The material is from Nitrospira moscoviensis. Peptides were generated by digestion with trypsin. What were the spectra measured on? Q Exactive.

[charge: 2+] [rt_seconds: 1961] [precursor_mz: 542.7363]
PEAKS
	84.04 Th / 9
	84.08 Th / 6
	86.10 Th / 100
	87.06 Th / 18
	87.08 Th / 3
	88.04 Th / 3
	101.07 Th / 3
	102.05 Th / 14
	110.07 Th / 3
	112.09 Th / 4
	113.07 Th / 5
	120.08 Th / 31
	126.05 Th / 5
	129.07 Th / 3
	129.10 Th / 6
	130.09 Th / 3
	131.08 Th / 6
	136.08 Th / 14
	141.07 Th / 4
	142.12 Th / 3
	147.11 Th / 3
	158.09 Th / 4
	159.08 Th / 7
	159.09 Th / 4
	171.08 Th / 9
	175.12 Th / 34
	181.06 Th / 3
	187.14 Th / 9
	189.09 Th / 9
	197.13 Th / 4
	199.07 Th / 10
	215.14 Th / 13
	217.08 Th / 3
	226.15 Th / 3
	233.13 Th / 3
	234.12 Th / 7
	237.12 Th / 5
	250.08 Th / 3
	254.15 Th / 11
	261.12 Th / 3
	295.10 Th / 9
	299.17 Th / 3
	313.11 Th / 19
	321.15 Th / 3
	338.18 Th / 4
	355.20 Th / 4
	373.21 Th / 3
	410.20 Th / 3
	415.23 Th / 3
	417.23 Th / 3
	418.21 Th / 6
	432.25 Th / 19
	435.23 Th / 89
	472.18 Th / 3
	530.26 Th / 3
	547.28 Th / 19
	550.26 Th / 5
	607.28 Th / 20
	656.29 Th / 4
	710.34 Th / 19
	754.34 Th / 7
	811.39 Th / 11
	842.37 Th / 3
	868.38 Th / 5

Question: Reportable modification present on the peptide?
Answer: No modifications to list.

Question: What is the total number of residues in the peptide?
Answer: Residue count: 9.

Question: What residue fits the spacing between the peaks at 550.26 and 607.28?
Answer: The peaks are 57.02 apart, matching glycine (G) with residue mass 57.02.

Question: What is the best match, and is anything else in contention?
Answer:
1. ESNFGDPYR (confident)

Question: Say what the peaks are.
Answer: 435.23 = y3 | 175.12 = y1 | 120.08 = F immonium | 607.28 = y5 | 313.11 = b3-H2O | 87.06 = N immonium | 136.08 = Y immonium | 102.05 = a1 | 199.07 = b2-H2O | 189.09 = a2 | 84.04 = E-H2O immonium | 754.34 = y6 | 418.21 = y3-NH3 | 868.38 = y7 | 550.26 = y4 | 112.09 = R-NH3 immonium | 338.18 = y2 | 158.09 = y1-NH3 | 217.08 = b2 | 321.15 = y2-NH3 | 88.04 = D immonium | 233.13 = int(PY-CO) | 261.12 = int(PY)

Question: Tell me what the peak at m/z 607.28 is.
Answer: That peak, m/z 607.28, is y5: the last 5 residues (GDPYR), charge 1+.

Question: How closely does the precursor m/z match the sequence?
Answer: The error is -3.8 ppm relative to the theoretical m/z of 542.7383.

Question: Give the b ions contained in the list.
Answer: b2.

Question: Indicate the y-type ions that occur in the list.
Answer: y1, y2, y3, y4, y5, y6 and y7.